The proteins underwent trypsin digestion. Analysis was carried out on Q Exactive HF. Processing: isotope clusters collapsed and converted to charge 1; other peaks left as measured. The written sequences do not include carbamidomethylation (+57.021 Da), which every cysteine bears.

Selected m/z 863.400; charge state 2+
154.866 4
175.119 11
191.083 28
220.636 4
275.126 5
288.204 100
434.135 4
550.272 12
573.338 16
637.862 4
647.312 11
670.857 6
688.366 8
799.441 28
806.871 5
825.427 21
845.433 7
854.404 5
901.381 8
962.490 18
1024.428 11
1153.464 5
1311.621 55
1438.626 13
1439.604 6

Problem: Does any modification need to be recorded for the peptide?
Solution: No modifications to list.

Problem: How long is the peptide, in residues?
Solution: 15 residues.

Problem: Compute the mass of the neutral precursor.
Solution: From (m/z − 1.00728) × 2 we get 1724.785 Da.

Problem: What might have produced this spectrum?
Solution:
1) LADDPDHHHDAVDIR | 0.99

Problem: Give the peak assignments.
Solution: y1 175.12, HH internal 275.13, y2 288.20, y9 2+ 550.27, y5 573.34, y11-H2O 2+ 647.31, y6 688.37, y14 2+ 806.87, y7 825.43, precursor-H2O 2+ 854.40, b8 901.38, y8 962.49, b10 1153.46, y11 1311.62, b13 1438.63

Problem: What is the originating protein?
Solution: DUF177 domain-containing protein (SRIMR7_11270, A0ABY3YZK4), residues 153 to 167.

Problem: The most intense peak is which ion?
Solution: The signal at m/z 288.204 corresponds to y2, namely the last 2 residues (IR), charge 1+.

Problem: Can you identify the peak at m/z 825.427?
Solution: The signal at m/z 825.427 is annotated y7: the last 7 residues (HDAVDIR), charge 1+.

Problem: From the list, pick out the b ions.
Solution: b8, b10 and b13.